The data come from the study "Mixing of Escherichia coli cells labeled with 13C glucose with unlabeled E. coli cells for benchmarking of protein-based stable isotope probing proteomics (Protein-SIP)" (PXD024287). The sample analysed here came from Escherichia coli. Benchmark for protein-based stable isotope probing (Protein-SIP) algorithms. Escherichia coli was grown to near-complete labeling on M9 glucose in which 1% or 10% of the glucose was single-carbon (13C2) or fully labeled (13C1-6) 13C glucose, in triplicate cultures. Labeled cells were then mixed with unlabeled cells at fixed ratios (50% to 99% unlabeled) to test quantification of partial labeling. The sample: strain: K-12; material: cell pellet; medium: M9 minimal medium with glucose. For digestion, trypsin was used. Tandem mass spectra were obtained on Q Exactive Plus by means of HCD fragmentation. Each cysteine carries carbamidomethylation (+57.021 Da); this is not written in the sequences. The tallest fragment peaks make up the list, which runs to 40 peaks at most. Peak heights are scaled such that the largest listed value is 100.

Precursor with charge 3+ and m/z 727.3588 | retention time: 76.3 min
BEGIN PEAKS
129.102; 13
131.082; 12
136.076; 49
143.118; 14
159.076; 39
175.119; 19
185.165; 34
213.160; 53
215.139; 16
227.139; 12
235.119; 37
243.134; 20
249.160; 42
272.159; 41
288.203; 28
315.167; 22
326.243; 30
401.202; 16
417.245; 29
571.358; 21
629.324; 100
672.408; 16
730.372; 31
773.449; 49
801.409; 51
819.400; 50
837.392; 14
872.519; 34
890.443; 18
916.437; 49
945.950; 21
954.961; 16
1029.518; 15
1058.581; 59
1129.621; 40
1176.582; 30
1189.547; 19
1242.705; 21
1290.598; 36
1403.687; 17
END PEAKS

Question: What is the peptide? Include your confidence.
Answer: TGLEAAPHLTCIDATPDELR (99%)

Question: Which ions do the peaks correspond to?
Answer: 131.082 -> a2, 159.076 -> b2, 175.119 -> y1, 215.139 -> int. LT, 235.119 -> int. PH, 243.134 -> int. LE, 272.159 -> b3, 288.203 -> y2, 315.167 -> y5++, 401.202 -> b4, 417.245 -> y3, 629.324 -> y5, 730.372 -> y6, 801.409 -> y7, 819.400 -> y14++, 890.443 -> y16++, 916.437 -> y8, 945.950 -> y17-H2O++, 954.961 -> y17++, 1029.518 -> y9, 1189.547 -> y10, 1290.598 -> y11, 1403.687 -> y12